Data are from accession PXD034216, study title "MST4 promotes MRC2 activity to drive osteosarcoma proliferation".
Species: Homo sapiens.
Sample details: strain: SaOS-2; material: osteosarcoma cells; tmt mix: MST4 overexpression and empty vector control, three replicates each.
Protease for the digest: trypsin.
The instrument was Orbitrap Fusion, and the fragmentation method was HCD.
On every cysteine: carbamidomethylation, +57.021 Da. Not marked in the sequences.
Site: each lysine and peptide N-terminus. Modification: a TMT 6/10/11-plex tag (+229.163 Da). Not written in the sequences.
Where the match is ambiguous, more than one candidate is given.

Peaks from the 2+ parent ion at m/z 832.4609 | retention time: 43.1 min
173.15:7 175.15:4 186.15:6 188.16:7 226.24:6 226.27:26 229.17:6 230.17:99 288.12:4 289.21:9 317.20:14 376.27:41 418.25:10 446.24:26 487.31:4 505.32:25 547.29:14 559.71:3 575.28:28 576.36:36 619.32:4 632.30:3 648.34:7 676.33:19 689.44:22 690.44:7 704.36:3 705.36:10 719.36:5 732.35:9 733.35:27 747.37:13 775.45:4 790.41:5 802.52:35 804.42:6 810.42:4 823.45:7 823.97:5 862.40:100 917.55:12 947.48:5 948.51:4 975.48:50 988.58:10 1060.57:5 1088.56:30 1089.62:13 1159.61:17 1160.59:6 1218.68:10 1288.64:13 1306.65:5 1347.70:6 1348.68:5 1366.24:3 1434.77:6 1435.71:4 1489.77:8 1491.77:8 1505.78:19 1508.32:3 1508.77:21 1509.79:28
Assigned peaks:
  376.27 y(1)
  505.32 y(2)
  576.36 y(3)
  689.44 y(4)
  802.52 y(5)
  917.55 y(6)
  988.58 y(7)
  1089.62 y(8)
  1218.68 y(9)
  1347.70 y(10)
  317.20 b(1)
  446.24 b(2)
  575.28 b(3)
  676.33 b(4)
  747.37 b(5)
  862.40 b(6)
  975.48 b(7)
  1088.56 b(8)
  1159.61 b(9)
  1288.64 b(10)
  487.31 y(2)-H2O
  289.21 a(1)
  418.25 a(2)
  547.29 a(3)
  648.34 a(4)
  947.48 a(7)
  1060.57 a(8)
  823.45 parent-H2O++
  288.12 internal-TAD
  230.17 tag ion
Top hit: SEETADLLAEK
Match probability: 99%
Close rivals: none
Modifications: only the fixed ones | Calculated monoisotopic mass: 1662.9082 Da | Error: -0.6 ppm | Intensity explained: 71% | Bonds covered: 10 of 10 | Neutral mass: 1662.907 Da | Stretches of unproven order: none